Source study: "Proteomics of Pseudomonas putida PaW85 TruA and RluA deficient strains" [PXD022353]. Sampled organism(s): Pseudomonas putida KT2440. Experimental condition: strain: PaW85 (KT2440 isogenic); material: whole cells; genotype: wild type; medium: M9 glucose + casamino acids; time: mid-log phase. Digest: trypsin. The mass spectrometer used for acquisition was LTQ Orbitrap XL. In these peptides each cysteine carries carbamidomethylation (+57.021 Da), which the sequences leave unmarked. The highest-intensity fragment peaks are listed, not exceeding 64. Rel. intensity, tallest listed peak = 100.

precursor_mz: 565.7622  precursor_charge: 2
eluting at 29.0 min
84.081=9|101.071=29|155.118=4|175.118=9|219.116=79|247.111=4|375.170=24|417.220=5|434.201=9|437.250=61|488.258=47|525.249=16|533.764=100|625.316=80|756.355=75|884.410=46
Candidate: M(+15.99)VQMHANQR (almost certain)
Mods: oxidation on M1; Precursor error: -2.0 ppm; Share of listed intensity explained: 85%
Assignments:
- 101.071: imm(Q)
- 175.118: y1
- 219.116: a2
- 247.111: b2
- 375.170: b3
- 417.220: y3
- 434.201: y7-NH3^2
- 488.258: y4
- 533.764: prec-CH4SO^2
- 625.316: y5
- 756.355: y6
- 884.410: y7